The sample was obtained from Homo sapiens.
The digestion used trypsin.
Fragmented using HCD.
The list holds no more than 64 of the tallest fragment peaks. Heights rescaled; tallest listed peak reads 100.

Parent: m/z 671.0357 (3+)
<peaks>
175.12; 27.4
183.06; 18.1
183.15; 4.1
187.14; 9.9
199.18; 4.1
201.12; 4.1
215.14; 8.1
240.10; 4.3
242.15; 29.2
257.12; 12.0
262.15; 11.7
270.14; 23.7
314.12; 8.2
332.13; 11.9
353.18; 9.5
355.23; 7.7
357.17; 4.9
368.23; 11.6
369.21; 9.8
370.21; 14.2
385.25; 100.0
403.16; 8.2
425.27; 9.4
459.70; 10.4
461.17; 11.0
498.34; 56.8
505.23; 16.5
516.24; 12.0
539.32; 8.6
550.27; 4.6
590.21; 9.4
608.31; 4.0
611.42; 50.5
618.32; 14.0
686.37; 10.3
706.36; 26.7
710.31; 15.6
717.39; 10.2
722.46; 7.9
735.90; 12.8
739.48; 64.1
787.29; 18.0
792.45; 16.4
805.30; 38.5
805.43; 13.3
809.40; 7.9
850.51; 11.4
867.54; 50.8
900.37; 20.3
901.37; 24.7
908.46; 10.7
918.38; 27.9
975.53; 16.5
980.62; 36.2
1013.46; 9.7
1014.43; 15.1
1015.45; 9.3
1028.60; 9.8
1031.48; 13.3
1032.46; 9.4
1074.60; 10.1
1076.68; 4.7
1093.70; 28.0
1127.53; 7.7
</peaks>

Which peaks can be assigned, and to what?
- y1 +R, 175.12
- y3 +PL, 385.25
- y4 +L, 498.34
- y5 +L, 611.42
- y6 +Q, 739.48
- y7 +Q, 867.54
- y8 +L, 980.62
- y9 +I, 1093.70
- b4, 590.21
- b6 +NT, 805.30
- b6²⁺, 403.16
- b7²⁺ +I, 459.70
- b8 +I, 1031.48
- b8²⁺, 516.24
- y3-NH3, 368.23
- y6-NH3, 722.46
- y7-NH3, 850.51
- y9-NH3, 1076.68
- b7-NH3, 901.37
- b8-H2O, 1013.46
- b9-NH3, 1127.53
- int. TI-CO, 187.14
- int. TI, 215.14
- int. LQ, 242.15
- int. QQ, 257.12
- int. ILQ, 355.23
- int. LQQ, 370.21

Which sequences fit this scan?
(carb)-C(cam)KEENTIILQQLLPLR
Estimated confidence: 99%